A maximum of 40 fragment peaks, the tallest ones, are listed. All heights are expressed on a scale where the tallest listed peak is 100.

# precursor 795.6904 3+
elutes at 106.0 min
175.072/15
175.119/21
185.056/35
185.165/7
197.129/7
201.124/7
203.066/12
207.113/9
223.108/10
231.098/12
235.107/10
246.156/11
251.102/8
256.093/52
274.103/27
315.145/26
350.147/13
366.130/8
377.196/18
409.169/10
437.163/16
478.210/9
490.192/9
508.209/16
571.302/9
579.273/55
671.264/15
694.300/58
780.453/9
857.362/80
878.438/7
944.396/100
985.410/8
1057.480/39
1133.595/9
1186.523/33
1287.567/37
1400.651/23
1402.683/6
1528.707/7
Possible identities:
  DSAYAYWQLTELSYDAMMAR	0.99
Share of listed intensity explained: 84% | Cleavages seen: 16 of 19 | Source protein: TRAP dicarboxylate transporter-DctP subunit (Pden_0193, A1AYG5) | Residues: 338-357 | Measured neutral mass: 2384.049 Da | Residues whose order the peaks leave open: D1-S2, W7-Q8, A16-M17
Interpreted peaks:
175.072/15 a2
175.119/21 y1
185.056/35 b2-H2O
185.165/7 none
197.129/7 none
201.124/7 LS internal
203.066/12 b2
207.113/9 AY-CO internal
223.108/10 SY-CO internal
231.098/12 TE internal
235.107/10 AY internal
246.156/11 y2
251.102/8 SY internal
256.093/52 b3-H2O
274.103/27 b3
315.145/26 WQ internal
350.147/13 YW internal
366.130/8 SYD internal
377.196/18 y3
409.169/10 a4
437.163/16 b4
478.210/9 YWQ internal
490.192/9 b5-H2O
508.209/16 b5
571.302/9 none
579.273/55 y5
671.264/15 b6
694.300/58 y6
780.453/9 none
857.362/80 none
878.438/7 none
944.396/100 y8
985.410/8 b8
1057.480/39 y9
1133.595/9 none
1186.523/33 y10
1287.567/37 y11
1400.651/23 y12
1402.683/6 none
1528.707/7 b13

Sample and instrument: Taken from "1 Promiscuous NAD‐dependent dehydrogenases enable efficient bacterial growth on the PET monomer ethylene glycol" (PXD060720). Species: Paracoccus denitrificans SD1. Sample conditions: material: cells. Protein digestion was performed with trypsin. How were the spectra acquired? On Orbitrap Exploris 480, using HCD.